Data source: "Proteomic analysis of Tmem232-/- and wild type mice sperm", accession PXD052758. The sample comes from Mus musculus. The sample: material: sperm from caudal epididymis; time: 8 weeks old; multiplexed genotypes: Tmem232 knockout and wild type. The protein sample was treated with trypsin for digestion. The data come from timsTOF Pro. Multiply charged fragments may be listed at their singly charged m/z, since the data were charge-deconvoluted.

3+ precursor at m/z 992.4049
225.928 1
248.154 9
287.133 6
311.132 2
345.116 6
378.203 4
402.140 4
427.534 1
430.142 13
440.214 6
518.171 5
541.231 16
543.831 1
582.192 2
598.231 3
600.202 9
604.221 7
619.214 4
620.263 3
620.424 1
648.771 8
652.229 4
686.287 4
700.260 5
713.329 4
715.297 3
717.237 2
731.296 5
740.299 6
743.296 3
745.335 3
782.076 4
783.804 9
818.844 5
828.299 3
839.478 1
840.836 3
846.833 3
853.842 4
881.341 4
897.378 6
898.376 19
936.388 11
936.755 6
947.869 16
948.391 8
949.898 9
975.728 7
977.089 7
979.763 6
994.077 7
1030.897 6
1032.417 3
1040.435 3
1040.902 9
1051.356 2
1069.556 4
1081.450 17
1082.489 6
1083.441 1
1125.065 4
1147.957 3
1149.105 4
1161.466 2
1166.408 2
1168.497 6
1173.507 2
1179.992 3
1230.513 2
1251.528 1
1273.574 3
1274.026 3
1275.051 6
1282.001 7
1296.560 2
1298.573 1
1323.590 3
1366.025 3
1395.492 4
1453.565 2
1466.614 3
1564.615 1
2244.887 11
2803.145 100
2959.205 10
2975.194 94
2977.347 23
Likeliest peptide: GDPC[Carbamidomethyl]STIC[Carbamidomethyl]C[Carbamidomethyl]REDLN[Deamidated]GASPSPGGC[Carbamidomethyl]YDTK - good, 90%
Mods: carbamidomethylation on C4, carbamidomethylation on C8, carbamidomethylation on C9, deamidation on N14 and carbamidomethylation on C23 | Error: +3.1 ppm | Bond coverage: 12 of 26 | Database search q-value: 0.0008 | Precursor neutral mass: 2974.193 Da
Peak labels: 686.29 = y5; 743.30 = y6; 897.38 = y8; 1081.45 = y10; 541.23 = y10++; 1168.50 = y11; 620.26 = y12++; 1296.56 = y13; 648.77 = y13++; 2244.89 = y20; 2803.15 = y25; 430.14 = b4; 731.30 = b7; 1051.36 = b9; 1564.62 = b13; 947.87 = b17++; 600.20 = b6-H2O; 1030.90 = b19-H2O++; 402.14 = a4; 2975.19 = precursor